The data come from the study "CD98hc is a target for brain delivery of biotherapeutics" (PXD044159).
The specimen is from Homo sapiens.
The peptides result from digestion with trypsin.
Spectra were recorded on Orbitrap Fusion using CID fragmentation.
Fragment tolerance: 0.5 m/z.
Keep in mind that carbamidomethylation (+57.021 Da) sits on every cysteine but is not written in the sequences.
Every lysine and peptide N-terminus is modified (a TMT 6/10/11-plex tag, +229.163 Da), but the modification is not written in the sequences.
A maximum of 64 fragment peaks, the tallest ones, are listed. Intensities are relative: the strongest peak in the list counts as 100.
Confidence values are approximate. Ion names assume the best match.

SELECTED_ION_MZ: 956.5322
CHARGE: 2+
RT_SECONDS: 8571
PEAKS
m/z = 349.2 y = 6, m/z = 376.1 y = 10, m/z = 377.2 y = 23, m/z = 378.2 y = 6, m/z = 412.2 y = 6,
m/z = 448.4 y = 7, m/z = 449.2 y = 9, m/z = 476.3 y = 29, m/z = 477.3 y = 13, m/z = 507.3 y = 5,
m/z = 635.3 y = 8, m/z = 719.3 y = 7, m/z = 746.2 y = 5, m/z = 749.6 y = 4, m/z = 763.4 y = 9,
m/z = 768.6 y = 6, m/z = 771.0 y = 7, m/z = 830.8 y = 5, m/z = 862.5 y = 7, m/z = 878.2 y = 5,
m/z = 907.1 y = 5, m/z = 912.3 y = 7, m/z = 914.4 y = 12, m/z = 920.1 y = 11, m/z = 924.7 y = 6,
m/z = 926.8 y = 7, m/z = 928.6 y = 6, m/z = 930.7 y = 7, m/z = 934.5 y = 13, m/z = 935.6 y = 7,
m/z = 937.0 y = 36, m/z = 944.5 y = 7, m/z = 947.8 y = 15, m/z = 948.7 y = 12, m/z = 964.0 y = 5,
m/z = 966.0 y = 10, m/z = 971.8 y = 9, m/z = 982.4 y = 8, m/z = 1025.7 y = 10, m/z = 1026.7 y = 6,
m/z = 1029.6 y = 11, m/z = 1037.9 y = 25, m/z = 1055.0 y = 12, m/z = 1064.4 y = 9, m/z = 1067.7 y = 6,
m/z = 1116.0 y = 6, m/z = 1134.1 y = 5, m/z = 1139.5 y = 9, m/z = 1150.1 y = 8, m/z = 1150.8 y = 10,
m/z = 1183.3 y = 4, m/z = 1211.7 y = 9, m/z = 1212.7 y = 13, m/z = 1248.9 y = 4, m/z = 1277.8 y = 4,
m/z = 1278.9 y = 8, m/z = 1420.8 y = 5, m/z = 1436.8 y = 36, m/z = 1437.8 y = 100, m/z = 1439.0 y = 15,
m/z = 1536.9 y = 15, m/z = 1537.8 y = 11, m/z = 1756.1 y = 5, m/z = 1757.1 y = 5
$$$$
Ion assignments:
376.1  y1
507.3  y2
635.3  y3
763.4  y4
862.5  y5
1025.7  y6
1211.7  y7
1436.8  y9
768.6  y10++
377.2  b1
476.3  b2
1277.8  b8
1536.9  b10
349.2  a1
448.4  a2
947.8  precursor-H2O++
378.2  b1 13C
1026.7  y6 13C
1537.8  b10 13C
Match: FVPQWYVQQMK
Match confidence: high, 99%
Mods: only the fixed ones
Formula: C86[13C]8H140N18[15N]2O20S
Theoretical neutral mass: 1911.0483 Da
Share of listed intensity explained: 31%
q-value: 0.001
Protein match: Zinc finger CCCH-type antiviral protein 1 (ZC3HAV1, Q7Z2W4)
Protein positions: 685-695
Protein's organism: Homo sapiens
Observed mass: 1911.050 Da
Peptide ends: one end was not made by the enzyme